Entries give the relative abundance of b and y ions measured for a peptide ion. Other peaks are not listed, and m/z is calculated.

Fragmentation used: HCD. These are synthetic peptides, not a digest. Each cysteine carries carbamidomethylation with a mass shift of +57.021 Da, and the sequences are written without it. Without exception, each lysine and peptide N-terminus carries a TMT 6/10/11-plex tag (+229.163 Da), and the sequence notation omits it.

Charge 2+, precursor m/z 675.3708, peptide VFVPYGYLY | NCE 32
(182.081 800) <y1>,(295.165 1500) <y2>,(329.239 400) <b1>,(476.307 1400) <b2>,(575.375 7798) <b3>
(672.428 200) <b4>,(775.366 200) <y6>,(835.492 1300) <b5>,(892.513 10000) <b6>,(1055.576 6201) <b7>
(1168.660 200) <b8>

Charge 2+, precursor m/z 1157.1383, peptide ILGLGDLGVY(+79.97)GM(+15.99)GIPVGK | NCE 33
(343.254 2400) <b1>,(376.276 1000) <y1>,(433.297 2900) <y2>,(456.338 2000) <b2>,(513.360 1100) <b3>
(532.366 200) <y3>,(626.444 1600) <b4>,(629.418 10000) <y4>,(683.465 600) <b5>,(742.502 300) <y5>
(798.492 3501) <b6>,(799.524 1300) <y6>,(911.576 1300) <b7>,(946.559 100) <y7>,(968.598 700) <b8>
(1003.581 400) <y8>,(1067.666 900) <b9>,(1246.610 300) <y9>,(1310.696 400) <b10>,(1367.717 100) <b11>
(1402.700 400) <y11>,(1514.753 100) <b12>,(1515.784 400) <y12>,(1571.774 200) <b13>,(1684.858 700) <b14>
(1687.833 100) <y14>,(1857.938 100) <y16>,(1880.979 100) <b16>

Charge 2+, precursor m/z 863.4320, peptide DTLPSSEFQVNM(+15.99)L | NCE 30
(279.137 4500) <y2>,(345.197 2500) <b1>,(393.180 5898) <y3>,(446.245 1700) <b2>,(492.249 1500) <y4>
(559.329 10000) <b3>,(620.307 700) <y5>,(743.414 1500) <b5>,(830.446 2000) <b6>,(959.488 8398) <b7>
(1106.557 4900) <b8>,(1167.535 800) <y10>,(1234.615 9302) <b9>,(1333.684 5801) <b10>,(1447.727 1500) <b11>

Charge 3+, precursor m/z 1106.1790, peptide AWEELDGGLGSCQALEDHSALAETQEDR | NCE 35
(175.119 5801) <y1>,(290.146 1899) <y2>,(301.207 4399) <b1>,(419.188 1000) <y3>,(487.287 2500) <b2>
(547.247 1000) <y4>,(616.329 3799) <b3>,(648.295 3899) <y5>,(745.372 6099) <b4>,(777.337 1899) <y6>
(848.374 5801) <y7>,(858.456 3201) <b5>,(961.458 4800) <y8>,(973.483 10000) <b6>,(1030.504 3101) <b7>
(1032.496 5601) <y9>,(1087.526 9702) <b8>,(1119.528 8501) <y10>,(1178.539 800) <b20++>,(1200.610 3999) <b9>
(1256.587 6699) <y11>,(1257.631 7100) <b10>,(1270.600 900) <b22++>,(1344.663 2000) <b11>,(1371.614 3401) <y12>
(1500.656 4299) <y13>,(1613.740 3201) <y14>,(1684.777 1700) <y15>

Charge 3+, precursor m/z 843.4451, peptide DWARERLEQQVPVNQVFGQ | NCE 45
(147.076 10000) <y1>,(204.098 9414) <y2>,(345.197 7529) <b1>,(351.166 1177) <y3>,(444.232 588) <b5++>
(522.283 1294) <b6++>,(531.276 1530) <b2>,(602.314 1765) <b3>,(643.346 3411) <b8++>,(707.375 7646) <b9++>
(758.415 3176) <b4>,(771.405 8589) <b10++>,(820.939 2118) <b11++>,(821.439 2118) <y14++>,(869.465 1177) <b12++>
(887.457 823) <b5>,(919.000 1059) <b13++>,(976.021 3530) <b14++>

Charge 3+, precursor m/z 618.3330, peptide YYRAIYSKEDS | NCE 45
(106.050 1000) <y1>,(221.077 600) <y2>,(356.703 5498) <b3++>,(392.221 1100) <b4++>,(393.234 10000) <b1>
(448.763 500) <b5++>,(530.295 300) <b6++>,(556.297 4399) <b2>,(573.811 400) <b7++>,(707.377 1300) <y4>
(712.398 800) <b3>,(783.435 300) <b4>,(794.409 1400) <y5>,(874.475 200) <b10++>,(896.519 300) <b5>
(957.473 900) <y6>,(1059.583 200) <b6>,(1070.557 200) <y7>,(1141.594 200) <y8>,(1146.615 500) <b7>

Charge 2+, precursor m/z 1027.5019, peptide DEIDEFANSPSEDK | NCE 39
(345.197 5801) <b1>,(376.276 10000) <y1>,(474.240 6899) <b2>,(491.303 2100) <y2>,(587.324 1700) <b3>
(620.345 700) <y3>,(702.351 6499) <b4>,(707.377 400) <y4>,(734.344 100) <y11++>,(804.430 3301) <y5>
(831.393 3401) <b5>,(891.462 1100) <y6>,(978.462 1899) <b6>,(1005.505 700) <y7>,(1049.499 1000) <b7>
(1076.542 600) <y8>,(1163.542 800) <b8>,(1223.611 300) <y9>,(1250.574 300) <b9>,(1352.653 200) <y10>

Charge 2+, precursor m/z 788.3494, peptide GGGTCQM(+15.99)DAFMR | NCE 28
(175.119 2700) <y1>,(287.192 800) <b1>,(306.159 500) <y2>,(344.213 500) <b2>,(401.235 400) <b3>
(453.228 600) <y3>,(502.282 600) <b4>,(524.265 10000) <y4>,(639.292 500) <y5>,(662.313 800) <b5>
(790.372 1200) <b6>,(1052.434 2300) <b8>,(1123.471 500) <b9>,(1270.539 300) <b10>,(1401.580 300) <b11>

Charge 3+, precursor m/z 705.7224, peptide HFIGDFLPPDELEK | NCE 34
(342.705 100) <b4++>,(367.229 500) <b1>,(376.276 700) <y1>,(400.219 2500) <b5++>,(473.753 900) <b6++>
(480.266 1100) <y6++>,(505.318 900) <y2>,(514.298 500) <b2>,(528.792 10000) <y7++>,(530.295 200) <b7++>
(618.402 500) <y3>,(627.382 400) <b3>,(684.403 200) <b4>,(747.445 400) <y4>,(799.430 1500) <b5>
(862.472 300) <y5>,(946.498 1300) <b6>,(959.525 1000) <y6>,(1056.578 1000) <y7>,(1059.583 1200) <b7>

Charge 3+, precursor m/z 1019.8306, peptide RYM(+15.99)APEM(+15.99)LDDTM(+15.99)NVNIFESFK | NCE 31
(348.689 100) <b3++>,(370.213 200) <y4++>,(376.276 2600) <y1>,(384.207 100) <b4++>,(386.271 500) <b1>
(497.255 600) <b6++>,(523.344 1700) <y2>,(549.335 200) <b2>,(570.773 300) <b7++>,(610.376 4700) <y3>
(627.315 100) <b8++>,(684.828 1600) <b9++>,(696.370 300) <b3>,(739.419 4600) <y4>,(742.342 2500) <b10++>
(767.407 800) <b4>,(792.865 600) <b11++>,(845.421 200) <y12++>,(866.383 400) <b12++>,(886.487 10000) <y5>
(923.405 1700) <b13++>,(972.939 1400) <b14++>,(993.503 3301) <b6>,(1029.960 1899) <b15++>,(1032.995 200) <y15++>
(1086.502 1000) <b16++>,(1113.614 6802) <y7>,(1146.042 200) <y17++>,(1160.036 300) <b17++>,(1212.683 1000) <y8>
(1326.725 900) <y9>,(1368.649 300) <b9>,(1574.809 400) <y11>,(1689.836 200) <y12>

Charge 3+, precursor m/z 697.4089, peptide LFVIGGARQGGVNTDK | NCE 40
(343.254 7500) <b1>,(376.276 10000) <y1>,(490.323 7300) <b2>,(491.303 2600) <y2>,(522.332 700) <b8++>
(589.391 6802) <b3>,(592.350 1801) <y3>,(602.336 500) <y9++>,(643.383 600) <b11++>,(666.365 600) <y11++>
(692.917 300) <b12++>,(694.876 1899) <y12++>,(702.475 3101) <b4>,(706.393 3201) <y4>,(749.938 700) <b13++>
(751.418 2500) <y13++>,(759.497 1400) <b5>,(800.462 200) <b14++>,(800.952 1899) <y14++>,(805.462 700) <y5>
(816.518 2100) <b6>,(857.976 2900) <b15++>,(862.483 1000) <y6>,(874.486 3601) <y15++>,(887.555 1700) <b7>
(919.505 2200) <y7>,(1043.656 300) <b8>,(1047.563 1100) <y8>,(1274.701 200) <y10>,(1331.723 300) <y11>
(1388.744 700) <y12>,(1501.828 500) <y13>

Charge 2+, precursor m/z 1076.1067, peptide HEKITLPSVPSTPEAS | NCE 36
(106.050 400) <y1>,(177.087 200) <y2>,(306.130 500) <y3>,(367.229 900) <b1>,(403.182 10000) <y4>
(496.272 1200) <b2>,(504.230 1700) <y5>,(682.919 9102) <b8++>,(688.315 3899) <y7>,(732.453 6899) <b9++>
(780.979 300) <b10++>,(787.383 300) <y8>,(824.495 1100) <b11++>,(853.530 3401) <b3>,(966.614 3401) <b4>
(971.468 500) <y10>,(1067.661 4600) <b5>,(1180.745 9102) <b6>,(1277.798 400) <b7>,(1364.830 2800) <b8>
(1463.899 2700) <b9>